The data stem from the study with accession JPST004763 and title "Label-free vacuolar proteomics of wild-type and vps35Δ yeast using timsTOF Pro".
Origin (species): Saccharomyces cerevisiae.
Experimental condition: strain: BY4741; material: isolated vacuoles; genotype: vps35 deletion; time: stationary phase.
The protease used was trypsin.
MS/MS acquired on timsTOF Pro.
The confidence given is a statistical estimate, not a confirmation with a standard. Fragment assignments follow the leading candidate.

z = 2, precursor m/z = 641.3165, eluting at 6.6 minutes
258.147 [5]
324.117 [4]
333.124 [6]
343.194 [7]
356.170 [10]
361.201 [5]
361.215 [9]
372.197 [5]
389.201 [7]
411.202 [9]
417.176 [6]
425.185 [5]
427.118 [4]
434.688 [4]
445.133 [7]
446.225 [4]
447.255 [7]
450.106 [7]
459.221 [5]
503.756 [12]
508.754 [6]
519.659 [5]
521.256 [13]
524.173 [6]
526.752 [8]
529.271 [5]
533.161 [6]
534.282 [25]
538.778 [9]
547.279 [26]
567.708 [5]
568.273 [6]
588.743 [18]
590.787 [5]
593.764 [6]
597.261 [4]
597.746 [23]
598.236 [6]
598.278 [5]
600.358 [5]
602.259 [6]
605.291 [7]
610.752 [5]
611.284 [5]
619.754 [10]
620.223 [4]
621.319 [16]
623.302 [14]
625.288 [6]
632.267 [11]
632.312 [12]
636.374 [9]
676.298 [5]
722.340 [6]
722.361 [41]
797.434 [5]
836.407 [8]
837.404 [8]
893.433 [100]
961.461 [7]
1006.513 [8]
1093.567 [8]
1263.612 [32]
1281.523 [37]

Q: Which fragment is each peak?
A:
m/z 447.255: y4
m/z 534.282: y5
m/z 621.319: y6
m/z 722.361: y7
m/z 836.407: y8
m/z 893.433: y9
m/z 1006.513: y10
m/z 503.756: y10^2
m/z 1093.567: y11
m/z 547.279: y11^2
m/z 590.787: y12^2
m/z 389.201: b4
m/z 446.225: b5
m/z 632.312: parent-H2O^2
m/z 837.404: y8 13C

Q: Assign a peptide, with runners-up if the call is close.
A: TSSLGNTSSTQAK
Estimated probability: 0.99

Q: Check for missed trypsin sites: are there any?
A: The peptide contains none.

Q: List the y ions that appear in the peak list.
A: y4, y5, y6, y7, y8, y9, y10, y11 and y12.

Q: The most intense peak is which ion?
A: The peak at m/z 893.433 belongs to y9, i.e. the last 9 residues (GNTSSTQAK), charge 1+.

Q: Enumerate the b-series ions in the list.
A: b4 and b5.